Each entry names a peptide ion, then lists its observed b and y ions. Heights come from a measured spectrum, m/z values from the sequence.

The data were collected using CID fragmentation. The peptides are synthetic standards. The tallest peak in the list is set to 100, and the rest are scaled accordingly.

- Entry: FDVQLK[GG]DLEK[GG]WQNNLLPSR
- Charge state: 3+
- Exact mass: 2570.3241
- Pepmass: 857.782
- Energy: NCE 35
|| mz || Relative (%) || annotation ||
|| 1758.881 || 1 || b12 ||
|| 1630.822 || 2 || b11 ||
|| 1611.860 || 7 || y12 ||
|| 1498.776 || 2 || y11 ||
|| 1444.743 || 6 || b10 ||
|| 1369.734 || 5 || y10 ||
|| 1212.635 || 4 || y18²⁺ ||
|| 1202.605 || 15 || b9 ||
|| 1199.114 || 3 || b18²⁺ ||
|| 1155.598 || 12 || b17²⁺ ||
|| 1155.122 || 13 || y17²⁺ ||
|| 1127.596 || 23 || y9 ||
|| 1107.071 || 38 || b16²⁺ ||
|| 1105.587 || 21 || y16²⁺ ||
|| 1073.563 || 12 || b8 ||
|| 1050.529 || 19 || b15²⁺ ||
|| 1041.558 || 18 || y15²⁺ ||
|| 993.987 || 6 || b14²⁺ ||
|| 985.016 || 17 || y14²⁺ ||
|| 960.479 || 10 || b7 ||
|| 941.516 || 29 || y8 ||
|| 936.966 || 6 || b13²⁺ ||
|| 879.944 || 8 || b12²⁺ ||
|| 863.947 || 2 || y13²⁺ ||
|| 845.452 || 12 || b6 ||
|| 815.915 || 17 || b11²⁺ ||
|| 813.458 || 44 || y7 ||
|| 806.434 || 18 || y12²⁺ ||
|| 749.892 || 9 || y11²⁺ ||
|| 722.875 || 9 || b10²⁺ ||
|| 699.415 || 18 || y6 ||
|| 685.370 || 22 || y10²⁺ ||
|| 603.314 || 13 || b5 ||
|| 585.372 || 21 || y5 ||
|| 564.301 || 9 || y9²⁺ ||
|| 537.285 || 2 || b8²⁺ ||
|| 490.230 || 9 || b4 ||
|| 480.743 || 2 || b7²⁺ ||
|| 472.288 || 38 || y4 ||
|| 471.262 || 6 || y8²⁺ ||
|| 423.229 || 1 || b6²⁺ ||
|| 407.233 || 2 || y7²⁺ ||
|| 362.171 || 5 || b3 ||
|| 359.204 || 100 || y3 ||
|| 263.103 || 3 || b2 ||
|| 262.151 || 2 || y2 ||
//

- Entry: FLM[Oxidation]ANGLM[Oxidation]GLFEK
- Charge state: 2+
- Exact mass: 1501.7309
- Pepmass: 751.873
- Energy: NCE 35
|| mz || Relative (%) || annotation ||
|| 1356.633 || 11 || b12 ||
|| 1355.670 || 2 || y12 ||
|| 1242.586 || 16 || y11 ||
|| 1227.590 || 14 || b11 ||
|| 1095.550 || 41 || y10 ||
|| 1080.522 || 22 || b10 ||
|| 1024.513 || 37 || y9 ||
|| 967.438 || 3 || b9 ||
|| 910.470 || 53 || y8 ||
|| 853.449 || 13 || y7 ||
|| 763.381 || 3 || b7 ||
|| 740.365 || 24 || y6 ||
|| 650.297 || 6 || b6 ||
|| 621.797 || 100 || y11²⁺ ||
|| 593.329 || 43 || y5 ||
|| 548.279 || 5 || y10²⁺ ||
|| 536.308 || 6 || y4 ||
|| 512.760 || 2 || y9²⁺ ||
|| 479.232 || 12 || b4 ||
|| 423.224 || 45 || y3 ||
|| 408.195 || 21 || b3 ||
|| 276.155 || 7 || y2 ||
|| 261.160 || 6 || b2 ||
//

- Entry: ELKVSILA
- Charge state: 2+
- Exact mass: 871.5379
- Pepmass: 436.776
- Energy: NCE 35
|| mz || Relative (%) || annotation ||
|| 783.497 || 21 || b7 ||
|| 670.413 || 29 || b6 ||
|| 630.419 || 29 || y6 ||
|| 502.324 || 7 || y5 ||
|| 403.255 || 7 || y4 ||
|| 392.252 || 100 || b7²⁺ ||
|| 371.229 || 21 || b3 ||
|| 243.134 || 21 || b2 ||
|| 203.139 || 93 || y2 ||
//

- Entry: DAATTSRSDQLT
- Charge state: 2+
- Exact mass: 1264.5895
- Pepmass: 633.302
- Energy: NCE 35
|| mz || Relative (%) || annotation ||
|| 1146.539 || 3 || b11 ||
|| 1033.454 || 24 || b10 ||
|| 1008.496 || 5 || y9 ||
|| 907.448 || 7 || y8 ||
|| 905.396 || 5 || b9 ||
|| 806.400 || 6 || y7 ||
|| 790.369 || 4 || b8 ||
|| 719.368 || 3 || y6 ||
|| 703.337 || 6 || b7 ||
|| 573.773 || 100 || b11²⁺ ||
|| 563.267 || 3 || y5 ||
|| 547.236 || 2 || b6 ||
|| 540.270 || 6 || y10²⁺ ||
|| 517.231 || 21 || b10²⁺ ||
|| 504.751 || 2 || y9²⁺ ||
|| 476.235 || 2 || y4 ||
|| 460.204 || 1 || b5 ||
|| 361.208 || 2 || y3 ||
|| 359.156 || 3 || b4 ||
|| 258.108 || 2 || b3 ||
|| 233.150 || 4 || y2 ||
//

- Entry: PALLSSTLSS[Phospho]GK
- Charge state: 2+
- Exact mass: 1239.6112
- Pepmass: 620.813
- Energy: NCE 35
|| mz || Relative (%) || annotation ||
|| 1143.566 || 1 || y11 ||
|| 1094.513 || 2 || b11 ||
|| 1072.529 || 10 || y10 ||
|| 959.445 || 15 || y9 ||
|| 870.493 || 1 || b9 ||
|| 846.360 || 32 || y8 ||
|| 783.461 || 5 || b8 ||
|| 759.328 || 10 || y7 ||
|| 672.296 || 6 || y6 ||
|| 670.377 || 4 || b7 ||
|| 572.286 || 36 || y11²⁺ ||
|| 571.249 || 100 || y5 ||
|| 569.329 || 3 || b6 ||
|| 536.768 || 3 || y10²⁺ ||
|| 482.297 || 10 || b5 ||
|| 480.226 || 4 || y9²⁺ ||
|| 458.165 || 3 || y4 ||
|| 395.265 || 12 || b4 ||
|| 371.133 || 4 || y3 ||
|| 282.181 || 16 || b3 ||
|| 204.134 || 1 || y2 ||
//

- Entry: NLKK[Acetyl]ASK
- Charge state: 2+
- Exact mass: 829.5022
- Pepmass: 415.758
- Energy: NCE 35
|| mz || Relative (%) || annotation ||
|| 716.466 || 6 || y6 ||
|| 684.404 || 12 || b6 ||
|| 603.382 || 100 || y5 ||
|| 597.372 || 12 || b5 ||
|| 526.335 || 6 || b4 ||
|| 475.287 || 42 || y4 ||
|| 358.737 || 41 || y6²⁺ ||
|| 356.229 || 4 || b3 ||
|| 342.706 || 3 || b6²⁺ ||
|| 305.182 || 9 || y3 ||
|| 302.195 || 20 || y5²⁺ ||
|| 234.145 || 9 || y2 ||
|| 228.134 || 15 || b2 ||
|| 147.113 || 6 || y1 ||
//

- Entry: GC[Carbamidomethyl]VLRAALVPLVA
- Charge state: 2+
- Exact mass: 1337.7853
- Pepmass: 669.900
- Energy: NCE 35
|| mz || Relative (%) || annotation ||
|| 1150.677 || 3 || b11 ||
|| 940.540 || 100 || b9 ||
|| 841.471 || 12 || b8 ||
|| 728.387 || 2 || b7 ||
|| 641.389 || 2 || y12²⁺ ||
|| 625.376 || 42 || b12²⁺ ||
|| 611.413 || 10 || y6 ||
|| 575.842 || 17 || b11²⁺ ||
|| 519.300 || 3 || b10²⁺ ||
|| 498.329 || 11 || y5 ||
|| 399.260 || 57 || y4 ||
//

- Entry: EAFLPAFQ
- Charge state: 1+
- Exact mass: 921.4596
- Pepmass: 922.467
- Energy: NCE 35
|| mz || Relative (%) || annotation ||
|| 776.398 || 53 || b7 ||
|| 722.387 || 6 || y6 ||
|| 629.329 || 8 || b6 ||
|| 575.319 || 12 || y5 ||
|| 558.292 || 1 || b5 ||
|| 462.235 || 100 || y4 ||
|| 461.239 || 3 || b4 ||
|| 348.155 || 1 || b3 ||
|| 294.145 || 7 || y2 ||
//

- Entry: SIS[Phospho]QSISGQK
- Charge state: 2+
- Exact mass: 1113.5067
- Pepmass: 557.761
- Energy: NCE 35
|| mz || Relative (%) || annotation ||
|| 968.408 || 8 || b9 ||
|| 914.398 || 100 || y8 ||
|| 783.328 || 3 || b7 ||
|| 747.400 || 17 || y7 ||
|| 696.296 || 5 || b6 ||
|| 619.341 || 33 || y6 ||
|| 583.212 || 6 || b5 ||
|| 532.309 || 19 || y5 ||
|| 514.245 || 7 || y9²⁺ ||
|| 496.180 || 7 || b4 ||
|| 457.703 || 17 || y8²⁺ ||
|| 419.225 || 64 || y4 ||
|| 374.203 || 2 || y7²⁺ ||
|| 368.122 || 9 || b3 ||
|| 332.193 || 17 || y3 ||
|| 310.174 || 1 || y6²⁺ ||
|| 275.171 || 2 || y2 ||
|| 266.658 || 1 || y5²⁺ ||
|| 201.123 || 27 || b2 ||
//